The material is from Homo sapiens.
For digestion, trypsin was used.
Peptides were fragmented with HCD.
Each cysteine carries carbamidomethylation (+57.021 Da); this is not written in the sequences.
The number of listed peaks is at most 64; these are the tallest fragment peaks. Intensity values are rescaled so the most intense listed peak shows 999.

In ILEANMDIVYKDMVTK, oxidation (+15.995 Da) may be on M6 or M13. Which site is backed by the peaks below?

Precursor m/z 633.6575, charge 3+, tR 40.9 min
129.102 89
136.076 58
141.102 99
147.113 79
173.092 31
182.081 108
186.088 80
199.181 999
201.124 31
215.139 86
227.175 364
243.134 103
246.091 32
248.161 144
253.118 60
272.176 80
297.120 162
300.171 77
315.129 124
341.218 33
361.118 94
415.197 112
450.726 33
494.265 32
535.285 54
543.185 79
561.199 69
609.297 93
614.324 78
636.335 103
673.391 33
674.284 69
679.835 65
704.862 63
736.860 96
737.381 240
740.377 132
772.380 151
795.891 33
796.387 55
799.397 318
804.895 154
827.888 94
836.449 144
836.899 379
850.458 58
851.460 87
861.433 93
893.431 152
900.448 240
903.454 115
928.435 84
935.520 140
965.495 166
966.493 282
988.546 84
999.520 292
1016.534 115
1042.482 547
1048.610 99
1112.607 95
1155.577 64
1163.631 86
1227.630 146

It is M13, and not M6, that fits y6 at 737.381, b8 at 900.448 and b9 at 999.520. Site = M13; peptide = ILEANMDIVYKDM(ox)VTK.

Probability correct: 99%
Labelled peaks: 129.102 y1-H2O, 136.076 imm(Y), 147.113 y1, 186.088 AN internal, 199.181 a2, 201.124 VT internal, 215.139 LE-CO internal, 227.175 b2, 243.134 LE internal, 246.091 NM internal, 248.161 y2, 297.120 EAN-H2O internal, 315.129 EAN internal, 361.118 NMD internal, 450.726 y7^2+, 494.265 y4, 609.297 y5, 614.324 y10^2+, 673.391 y6-CH4SO, 679.835 y11^2+, 704.862 y12-CH4SO^2+, 736.860 y12^2+, 737.381 y6, 740.377 y13-CH4SO^2+, 772.380 y13^2+, 804.895 y14-CH4SO^2+, 827.888 y14-H2O^2+, 836.449 y7-CH4SO, 836.899 y14^2+, 893.431 y15^2+, 900.448 b8, 935.520 y8-CH4SO, 999.520 b9, 1048.610 y9-CH4SO, 1112.607 y9, 1163.631 y10-CH4SO, 1227.630 y10